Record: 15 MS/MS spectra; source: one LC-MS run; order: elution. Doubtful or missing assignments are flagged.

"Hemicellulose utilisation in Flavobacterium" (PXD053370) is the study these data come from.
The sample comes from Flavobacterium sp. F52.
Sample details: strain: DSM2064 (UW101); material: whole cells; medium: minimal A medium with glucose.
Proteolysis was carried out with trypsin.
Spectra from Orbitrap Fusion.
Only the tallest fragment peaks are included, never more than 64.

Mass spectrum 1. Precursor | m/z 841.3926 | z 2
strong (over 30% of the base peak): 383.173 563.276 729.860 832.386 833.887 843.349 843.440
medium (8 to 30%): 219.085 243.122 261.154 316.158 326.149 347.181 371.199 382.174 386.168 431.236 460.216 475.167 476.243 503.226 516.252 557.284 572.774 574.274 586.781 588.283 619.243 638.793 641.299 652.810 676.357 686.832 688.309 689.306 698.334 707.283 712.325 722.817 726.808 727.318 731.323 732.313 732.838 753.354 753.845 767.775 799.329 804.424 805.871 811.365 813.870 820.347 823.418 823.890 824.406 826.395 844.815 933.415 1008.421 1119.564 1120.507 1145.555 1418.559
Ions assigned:
mz,ion
261.154,y2+
476.243,y4+
563.276,y5+
676.357,y6+
804.424,y7+
641.299,y12++
698.334,y14++
805.871,y17++
371.199,y3-H2O+
753.354,y16-H2O++
753.845,y16-NH3++
832.386,precursor-H2O++
Top candidate: ASGAGGTGM(ox)ATQISSQNK
Certainty: 90%

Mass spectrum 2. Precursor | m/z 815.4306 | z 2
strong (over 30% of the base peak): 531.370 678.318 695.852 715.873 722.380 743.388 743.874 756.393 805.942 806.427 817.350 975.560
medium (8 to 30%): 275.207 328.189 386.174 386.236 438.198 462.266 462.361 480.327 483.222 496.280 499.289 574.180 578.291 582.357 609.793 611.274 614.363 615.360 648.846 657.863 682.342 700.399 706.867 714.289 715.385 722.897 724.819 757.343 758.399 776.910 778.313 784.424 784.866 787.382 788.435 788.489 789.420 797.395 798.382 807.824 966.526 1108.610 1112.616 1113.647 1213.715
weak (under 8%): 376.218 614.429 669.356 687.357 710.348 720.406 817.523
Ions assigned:
mz,ion
275.207,y2+
614.363,y5+
975.560,y8+
1112.616,y9+
657.863,y11++
715.385,y12++
609.793,b11++
496.280,y4-NH3+
648.846,y11-H2O++
706.867,y12-NH3++
806.427,precursor-H2O++
Top candidate: SIDTTHTFITTHKK
Certainty: 99%

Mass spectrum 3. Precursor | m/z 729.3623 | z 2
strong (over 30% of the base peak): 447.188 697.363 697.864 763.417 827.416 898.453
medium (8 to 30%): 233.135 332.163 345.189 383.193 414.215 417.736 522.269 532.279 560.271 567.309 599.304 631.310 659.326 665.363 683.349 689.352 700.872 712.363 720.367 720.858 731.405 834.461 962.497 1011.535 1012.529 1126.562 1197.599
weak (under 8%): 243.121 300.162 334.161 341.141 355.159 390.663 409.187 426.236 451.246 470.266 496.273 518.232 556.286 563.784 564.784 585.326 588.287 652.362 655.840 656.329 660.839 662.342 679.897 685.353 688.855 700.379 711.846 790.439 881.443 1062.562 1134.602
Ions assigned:
mz,ion
409.187,y3+
522.269,y4+
659.326,y5+
827.416,y7+
414.215,y7++
898.453,y8+
1011.535,y9+
1126.562,y10+
563.784,y10++
1197.599,y11+
599.304,y11++
655.840,y12++
332.163,b3+
447.188,b4+
560.271,b5+
631.310,b6+
345.189,y3-CH4SO+
763.417,y7-CH4SO+
1062.562,y10-CH4SO+
383.193,b4-CH4SO+
496.273,b5-CH4SO+
567.309,b6-CH4SO+
532.279,a5+
697.363,precursor-CH4SO++
697.864,precursor-CH4SO++ isotope
Top candidate: M(ox)IADIAPAHISM(ox)R
Certainty: 99%

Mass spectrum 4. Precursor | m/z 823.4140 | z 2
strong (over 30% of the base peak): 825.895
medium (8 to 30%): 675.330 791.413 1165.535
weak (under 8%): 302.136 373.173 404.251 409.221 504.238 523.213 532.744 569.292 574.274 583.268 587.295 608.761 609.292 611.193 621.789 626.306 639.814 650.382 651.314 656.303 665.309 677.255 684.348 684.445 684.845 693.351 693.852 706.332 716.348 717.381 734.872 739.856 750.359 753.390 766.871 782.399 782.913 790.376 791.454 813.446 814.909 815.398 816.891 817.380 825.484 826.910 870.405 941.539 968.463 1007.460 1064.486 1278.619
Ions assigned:
mz,ion
404.251,y4+
650.382,y6+
813.446,y7+
941.539,y8+
716.348,y13++
766.871,y14++
621.789,b11++
665.309,b12++
750.359,b14++
684.348,y13-CH4SO++
734.872,y14-CH4SO++
656.303,b12-H2O++
706.332,b13-NH3++
791.413,precursor-CH4SO++
684.845,y13-CH4SO++ isotope
Top candidate: LTM(ox)GDGNKYFVSVAK
Certainty: 90%

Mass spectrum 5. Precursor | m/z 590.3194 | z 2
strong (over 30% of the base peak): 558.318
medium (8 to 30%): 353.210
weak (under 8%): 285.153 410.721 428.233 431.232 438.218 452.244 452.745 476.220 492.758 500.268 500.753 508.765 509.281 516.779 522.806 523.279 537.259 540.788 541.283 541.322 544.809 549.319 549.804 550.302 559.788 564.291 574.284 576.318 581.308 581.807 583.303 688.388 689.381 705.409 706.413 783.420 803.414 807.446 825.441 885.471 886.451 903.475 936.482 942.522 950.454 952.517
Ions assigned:
mz,ion
705.409,y5+
353.210,y5++
410.721,y6++
540.788,y8++
428.233,y3-NH3+
541.322,y4-NH3+
688.388,y5-NH3+
803.414,y6-NH3+
903.475,y7-CH4SO+
950.454,y7-NH3+
558.318,precursor-CH4SO++
581.308,precursor-H2O++
581.807,precursor-NH3++
Top candidate: VLM(ox)DFLNRR
Certainty: 90%

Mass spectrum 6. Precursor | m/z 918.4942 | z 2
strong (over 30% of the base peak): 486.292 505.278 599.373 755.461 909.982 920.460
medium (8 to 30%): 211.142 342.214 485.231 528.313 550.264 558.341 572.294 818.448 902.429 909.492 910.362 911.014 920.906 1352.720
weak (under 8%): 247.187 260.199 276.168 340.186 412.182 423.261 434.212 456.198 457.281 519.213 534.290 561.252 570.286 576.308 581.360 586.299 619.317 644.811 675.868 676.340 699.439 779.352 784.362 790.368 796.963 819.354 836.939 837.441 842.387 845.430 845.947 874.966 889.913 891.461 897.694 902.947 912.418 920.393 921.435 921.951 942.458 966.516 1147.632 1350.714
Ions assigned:
mz,ion
486.292,y4+
599.373,y5+
755.461,y7+
342.214,b4+
505.278,b5+
576.308,b6+
619.317,b12++
1350.714,b13+
675.868,b13++
845.430,b16++
581.360,y5-H2O+
845.947,y16-NH3++
836.939,b16-NH3++
909.492,precursor-H2O++
909.982,precursor-NH3++
340.186,int. PIE
837.441,b16-NH3++ isotope
Top candidate: KAAAYANYDLGVLPIEK
Certainty: 90%

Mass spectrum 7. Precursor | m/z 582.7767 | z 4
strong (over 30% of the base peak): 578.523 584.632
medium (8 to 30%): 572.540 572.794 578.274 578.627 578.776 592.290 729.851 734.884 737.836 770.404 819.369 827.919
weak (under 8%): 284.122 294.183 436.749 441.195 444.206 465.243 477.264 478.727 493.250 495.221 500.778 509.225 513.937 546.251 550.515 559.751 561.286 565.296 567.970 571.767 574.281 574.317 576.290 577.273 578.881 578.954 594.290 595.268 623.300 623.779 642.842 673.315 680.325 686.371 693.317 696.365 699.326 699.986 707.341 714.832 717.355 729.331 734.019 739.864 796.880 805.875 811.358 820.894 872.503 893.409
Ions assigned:
mz,ion
477.264,y4+
592.290,y5+
893.409,y14++
550.515,y18++++
571.767,b9++
737.836,b12++
819.369,b13++
574.281,y5-H2O+
578.274,precursor-H2O++++
578.523,precursor-NH3++++
578.776,precursor-NH3++++ isotope
Top candidate: EGDLKEFWHFGQYVDKDSK
Certainty: 90%

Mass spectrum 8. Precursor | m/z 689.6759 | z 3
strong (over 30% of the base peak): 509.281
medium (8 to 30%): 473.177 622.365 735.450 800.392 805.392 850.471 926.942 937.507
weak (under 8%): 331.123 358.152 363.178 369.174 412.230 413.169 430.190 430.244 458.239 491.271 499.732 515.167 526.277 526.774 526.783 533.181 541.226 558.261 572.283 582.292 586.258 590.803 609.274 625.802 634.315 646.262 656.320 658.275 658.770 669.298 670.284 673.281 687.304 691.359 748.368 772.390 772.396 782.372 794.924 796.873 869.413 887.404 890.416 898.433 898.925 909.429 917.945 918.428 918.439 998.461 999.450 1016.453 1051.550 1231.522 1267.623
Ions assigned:
mz,ion
412.230,y4+
509.281,y5+
622.365,y6+
735.450,y7+
850.471,y8+
937.507,y9+
1051.550,y10+
526.277,y10++
590.803,y11++
1267.623,y12+
634.315,y12++
748.368,y14++
805.392,y15++
898.433,y16++
926.942,y17++
458.239,b4+
572.283,b5+
687.304,b6+
800.392,b7+
582.292,y11-NH3++
625.802,y12-NH3++
796.873,y15-NH3++
917.945,y17-H2O++
918.428,y17-NH3++
669.298,b6-H2O+
670.284,b6-NH3+
782.372,b7-H2O+
869.413,b8-H2O+
998.461,b9-H2O+
999.450,b9-NH3+
430.244,a4+
772.396,a7+
331.123,int. SEN
358.152,int. GWN
363.178,int. PAGH
430.190,int. NDIS
473.177,int. GWND
526.774,y10++ isotope
Top candidate: TLGWNDISENSDLLPAGHK
Certainty: 50%
Alternative assignments: TLGWNDISENSDLIPAGHK 50%

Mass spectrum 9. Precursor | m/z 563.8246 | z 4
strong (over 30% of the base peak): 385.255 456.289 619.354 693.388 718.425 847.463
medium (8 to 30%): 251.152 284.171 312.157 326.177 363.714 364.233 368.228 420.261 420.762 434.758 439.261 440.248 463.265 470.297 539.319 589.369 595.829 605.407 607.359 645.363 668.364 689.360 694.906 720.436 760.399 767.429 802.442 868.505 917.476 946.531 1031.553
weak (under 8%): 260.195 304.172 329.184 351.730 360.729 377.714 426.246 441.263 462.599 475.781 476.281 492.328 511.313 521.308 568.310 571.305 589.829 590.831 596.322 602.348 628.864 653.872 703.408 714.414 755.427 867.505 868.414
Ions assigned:
mz,ion
385.255,y3+
456.289,y4+
619.354,y5+
718.425,y6+
847.463,y7+
946.531,y8+
693.388,y12++
462.599,y12+++
251.152,b2+
364.233,b3+
492.328,b4+
605.407,b5+
720.436,b6+
867.505,b7+
589.829,b10++
653.872,b11++
703.408,b12++
368.228,y3-NH3+
439.261,y4-NH3+
645.363,b11-NH3++
694.906,b12-NH3++
312.157,int. PVD
440.248,int. PVDK
470.297,int. LKLD
539.319,int. PVDKV
Top candidate: LHLKLDFPVDKVEVYAPIR
Certainty: 99%

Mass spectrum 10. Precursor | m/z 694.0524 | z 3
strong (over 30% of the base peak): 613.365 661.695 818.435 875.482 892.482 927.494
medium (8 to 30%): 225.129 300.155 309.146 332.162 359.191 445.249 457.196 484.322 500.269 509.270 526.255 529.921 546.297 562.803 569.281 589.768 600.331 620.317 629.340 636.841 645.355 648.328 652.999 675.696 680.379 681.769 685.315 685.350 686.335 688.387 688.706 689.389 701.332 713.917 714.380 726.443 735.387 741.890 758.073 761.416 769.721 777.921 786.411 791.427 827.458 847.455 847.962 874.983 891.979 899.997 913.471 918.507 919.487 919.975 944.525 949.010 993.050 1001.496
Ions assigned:
mz,ion
484.322,y4+
613.365,y5+
726.443,y6+
777.921,y13++
827.458,y14++
891.979,y15++
927.494,y16++
944.525,b17-H2O++
688.387,precursor-NH3+++
300.155,int. AEV
892.482,y15++ isotope
Top candidate: LIAEVEKEVQSQLEVLPR
Certainty: 90%

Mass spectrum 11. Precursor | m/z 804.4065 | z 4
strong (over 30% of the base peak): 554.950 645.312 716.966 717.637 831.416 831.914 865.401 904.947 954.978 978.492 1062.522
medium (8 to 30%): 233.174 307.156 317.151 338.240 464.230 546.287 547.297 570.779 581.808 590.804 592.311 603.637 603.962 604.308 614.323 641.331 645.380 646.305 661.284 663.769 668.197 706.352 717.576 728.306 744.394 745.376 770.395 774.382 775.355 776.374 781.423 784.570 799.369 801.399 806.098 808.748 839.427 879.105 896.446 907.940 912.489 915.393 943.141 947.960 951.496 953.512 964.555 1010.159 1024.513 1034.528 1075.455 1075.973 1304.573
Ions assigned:
mz,ion
831.416,y14++
904.947,y15++
603.637,y15+++
1062.522,y18++
592.311,b5+
865.401,b8+
978.492,b9+
774.382,y13-NH3++
831.914,y14++ isotope
Top candidate: APIYFASDLISEVFPSDLIGDYQFHNKK
Certainty: 60%

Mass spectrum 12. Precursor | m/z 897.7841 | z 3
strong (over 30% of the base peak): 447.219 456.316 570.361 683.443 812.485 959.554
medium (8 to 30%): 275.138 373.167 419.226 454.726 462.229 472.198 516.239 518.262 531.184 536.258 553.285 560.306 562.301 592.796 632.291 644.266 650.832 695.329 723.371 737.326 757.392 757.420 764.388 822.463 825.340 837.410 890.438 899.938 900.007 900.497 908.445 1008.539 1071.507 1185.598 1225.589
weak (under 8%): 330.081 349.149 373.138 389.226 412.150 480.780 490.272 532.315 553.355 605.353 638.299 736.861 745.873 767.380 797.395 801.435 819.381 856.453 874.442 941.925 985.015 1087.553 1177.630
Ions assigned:
mz,ion
456.316,y4+
570.361,y5+
683.443,y6+
812.485,y7+
959.554,y8+
1177.630,y10+
447.219,b4+
560.306,b5+
723.371,b6+
837.410,b7+
908.445,b8+
1071.507,b9+
890.438,b8-H2O+
419.226,a4+
532.315,a5+
349.149,int. YNA
Top candidate: FIDALYNAYIGSDASMFEINPVLK
Certainty: 99%

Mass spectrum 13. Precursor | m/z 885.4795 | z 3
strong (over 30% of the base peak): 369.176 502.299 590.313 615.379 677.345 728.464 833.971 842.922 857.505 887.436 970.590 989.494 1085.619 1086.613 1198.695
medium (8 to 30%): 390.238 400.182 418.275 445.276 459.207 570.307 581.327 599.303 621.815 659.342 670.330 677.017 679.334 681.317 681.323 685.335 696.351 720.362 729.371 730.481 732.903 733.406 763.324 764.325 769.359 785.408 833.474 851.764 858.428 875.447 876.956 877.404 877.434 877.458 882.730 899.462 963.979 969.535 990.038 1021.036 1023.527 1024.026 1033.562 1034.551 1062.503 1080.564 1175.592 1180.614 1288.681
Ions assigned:
mz,ion
445.276,y4+
502.299,y5+
615.379,y6+
728.464,y7+
857.505,y8+
970.590,y9+
1085.619,y10+
1198.695,y11+
833.474,y16++
390.238,b3+
590.313,b5+
677.345,b6+
875.447,b8+
989.494,b9+
659.342,b6-H2O+
369.176,int. PGVD
400.182,int. SPTN
581.327,int. PGVDVI
833.971,y16++ isotope
1086.613,y10+ isotope
Top candidate: ILYAESPTNPGVDVIDLELLGNIAK
Certainty: 99%

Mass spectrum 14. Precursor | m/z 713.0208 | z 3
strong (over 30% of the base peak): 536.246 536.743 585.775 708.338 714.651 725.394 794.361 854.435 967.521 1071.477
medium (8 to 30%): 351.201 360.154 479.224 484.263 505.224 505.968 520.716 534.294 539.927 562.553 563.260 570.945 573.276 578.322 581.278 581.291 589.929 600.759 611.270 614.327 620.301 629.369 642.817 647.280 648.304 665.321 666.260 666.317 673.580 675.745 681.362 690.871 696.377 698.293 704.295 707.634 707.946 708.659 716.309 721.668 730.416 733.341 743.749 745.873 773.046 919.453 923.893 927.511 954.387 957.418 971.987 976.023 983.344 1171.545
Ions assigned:
mz,ion
351.201,y3+
578.322,y5+
725.394,y6+
854.435,y7+
967.521,y8+
484.263,y8++
665.321,b6+
794.361,b7+
957.418,b8+
479.224,b8++
1071.477,b9+
536.246,b9++
585.775,b10++
Top candidate: LHIDGEEYNVLEFNIGFK
Certainty: 99%

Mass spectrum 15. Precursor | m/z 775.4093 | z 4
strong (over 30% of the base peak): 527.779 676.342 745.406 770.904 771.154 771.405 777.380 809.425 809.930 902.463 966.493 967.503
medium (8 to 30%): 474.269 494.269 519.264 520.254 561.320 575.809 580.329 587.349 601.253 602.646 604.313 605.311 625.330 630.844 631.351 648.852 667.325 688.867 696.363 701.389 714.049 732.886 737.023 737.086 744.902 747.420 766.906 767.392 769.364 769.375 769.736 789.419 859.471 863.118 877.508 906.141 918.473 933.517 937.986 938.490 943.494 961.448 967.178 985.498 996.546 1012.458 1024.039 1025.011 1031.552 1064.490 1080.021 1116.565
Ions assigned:
mz,ion
474.269,y4+
605.311,y5+
676.342,y6+
789.419,y7+
918.473,y8+
1031.552,y9+
580.329,y10++
630.844,y11++
744.902,y13++
809.425,y14++
902.463,y15++
937.986,y16++
966.493,y17++
863.118,y23+++
943.494,y25+++
967.178,y26+++
527.779,b10++
771.405,y7-H2O+
494.269,b5-H2O+
519.264,b10-NH3++
575.809,b11-NH3++
604.313,b12-NH3++
732.886,b14-NH3++
770.904,precursor-H2O++++
771.154,precursor-NH3++++
631.351,y11++ isotope
809.930,y14++ isotope
938.490,y16++ isotope
Top candidate: QAALQDKIDALGAWEIDTKLEIAMDALR
Certainty: 99%